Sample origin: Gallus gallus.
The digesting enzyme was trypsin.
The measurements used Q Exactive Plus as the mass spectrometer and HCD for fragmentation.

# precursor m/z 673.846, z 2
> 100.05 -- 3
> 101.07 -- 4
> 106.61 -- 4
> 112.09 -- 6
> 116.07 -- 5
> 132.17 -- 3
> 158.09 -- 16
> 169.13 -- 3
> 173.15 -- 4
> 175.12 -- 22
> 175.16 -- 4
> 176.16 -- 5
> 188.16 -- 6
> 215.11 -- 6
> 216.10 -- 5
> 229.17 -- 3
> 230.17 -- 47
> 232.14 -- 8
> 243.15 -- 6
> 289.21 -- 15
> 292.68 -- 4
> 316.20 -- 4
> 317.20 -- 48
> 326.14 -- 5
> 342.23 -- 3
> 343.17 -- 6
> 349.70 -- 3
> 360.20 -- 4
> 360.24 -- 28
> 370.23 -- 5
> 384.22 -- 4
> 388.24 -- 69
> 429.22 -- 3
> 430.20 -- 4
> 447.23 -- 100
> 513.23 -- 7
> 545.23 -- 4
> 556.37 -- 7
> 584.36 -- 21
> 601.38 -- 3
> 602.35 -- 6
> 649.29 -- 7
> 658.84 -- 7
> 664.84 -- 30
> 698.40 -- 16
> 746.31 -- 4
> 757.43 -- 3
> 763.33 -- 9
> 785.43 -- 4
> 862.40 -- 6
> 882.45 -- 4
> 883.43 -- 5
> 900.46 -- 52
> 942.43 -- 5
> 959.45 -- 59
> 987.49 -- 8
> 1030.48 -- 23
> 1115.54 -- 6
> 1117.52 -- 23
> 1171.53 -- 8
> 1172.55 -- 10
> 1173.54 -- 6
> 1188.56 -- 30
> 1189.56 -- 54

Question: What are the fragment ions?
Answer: {"imm. Q": 101.07, "imm. R-NH3": 112.09, "y1-NH3": 158.09, "y1": 175.12, "y2-NH3": 215.11, "internal-SQ": 216.10, "whole tag": 230.17, "y2": 232.14, "a1": 289.21, "b1": 317.20, "y3-NH3": 343.17, "y3": 360.20, "a2": 360.24, "b2-H2O": 370.23, "b2": 388.24, "y4-H2O": 429.22, "y4-NH3": 430.20, "y4": 447.23, "y5-NH3": 545.23, "a4": 556.37, "b4": 584.36, "y6": 649.29, "parent-H2O(2+)": 664.84, "b5": 698.40, "y7-NH3": 746.31, "a6": 757.43, "y7": 763.33, "b6": 785.43, "y8": 862.40, "b7-H2O": 882.45, "b7-NH3": 883.43, "b7": 900.46, "y9-NH3": 942.43, "y9": 959.45, "b8": 987.49, "y10": 1030.48, "b9": 1115.54}

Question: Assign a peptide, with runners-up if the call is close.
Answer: (+229.16)-SAPVNSDSQGR 0.99

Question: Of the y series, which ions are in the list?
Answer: y1, y2, y3, y4, y6, y7, y8, y9 and y10.

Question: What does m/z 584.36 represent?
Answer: The peak at m/z 584.36 is assigned to b4, which represents the first 4 residues (SAPV), charge 1+.